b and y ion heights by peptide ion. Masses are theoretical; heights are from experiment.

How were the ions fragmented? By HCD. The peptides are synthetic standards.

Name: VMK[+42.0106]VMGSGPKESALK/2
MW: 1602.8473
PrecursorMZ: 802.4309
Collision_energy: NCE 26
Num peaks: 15
147.113 7 y1
260.197 7 y2
401.222 100 b3
500.290 33 b4
631.331 10 b5
687.376 80 y13++
752.897 31 y14++
772.456 7 y7
829.478 24 y8
916.510 10 y9
973.531 59 y10
1104.572 99 y11
1186.596 9 b11
1203.640 55 y12
1344.665 10 b13

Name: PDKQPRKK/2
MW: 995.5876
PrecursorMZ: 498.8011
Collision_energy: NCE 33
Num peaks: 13
147.113 9 y1
213.087 18 b2
341.182 18 b3
392.761 52 y6++
425.748 10 b7++
431.309 5 y3
450.275 21 y7++
469.241 30 b4
528.362 100 y4
656.420 55 y5
784.515 45 y6
850.489 4 b7
899.542 40 y7

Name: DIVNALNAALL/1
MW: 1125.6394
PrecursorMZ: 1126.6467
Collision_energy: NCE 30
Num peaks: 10
229.118 20 b2
245.186 3 y2
328.187 17 b3
442.230 21 b4
513.267 100 b5
626.351 23 b6
740.394 6 b7
811.431 62 b8
882.468 18 b9
995.552 3 b10

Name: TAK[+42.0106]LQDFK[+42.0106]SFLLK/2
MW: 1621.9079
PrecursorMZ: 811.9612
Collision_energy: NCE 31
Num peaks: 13
147.113 15 y1
173.092 4 b2
260.197 16 y2
343.198 100 b3
373.281 11 y3
456.282 13 b4
520.349 15 y4
607.381 23 y5
777.487 12 y6
924.555 23 y7
1039.582 37 y8
1167.641 47 y9
1280.725 43 y10

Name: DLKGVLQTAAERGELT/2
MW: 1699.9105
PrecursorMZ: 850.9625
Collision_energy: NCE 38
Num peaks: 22
120.066 3 y1
229.118 14 b2
233.150 4 y2
357.213 14 b3
414.235 100 b4
513.303 38 b5
575.315 25 y5
626.387 9 b6
704.357 11 y6
734.891 3 b14++
736.907 20 y14++
754.446 2 b7
775.394 23 y7
846.432 43 y8
947.479 60 y9
1075.538 69 y10
1126.610 9 b11
1188.622 97 y11
1282.711 7 b12
1287.690 20 y12
1344.712 70 y13
1472.807 2 y14

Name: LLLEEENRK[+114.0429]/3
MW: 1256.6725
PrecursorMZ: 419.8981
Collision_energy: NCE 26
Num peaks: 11
227.175 73 b2
261.156 6 y1
340.259 4 b3
395.196 5 y5++
417.257 8 y2
516.259 42 y7++
531.300 17 y3
660.342 31 y4
789.385 100 y5
918.428 58 y6
1031.512 5 y7

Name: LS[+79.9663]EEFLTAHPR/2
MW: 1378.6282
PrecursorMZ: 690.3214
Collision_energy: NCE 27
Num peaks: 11
175.119 12 y1
272.172 67 y2
409.231 35 y3
421.238 5 y7++
480.268 38 y4
485.759 10 y8++
550.280 7 y9++
581.315 100 y5
694.399 63 y6
841.468 54 y7
970.510 27 y8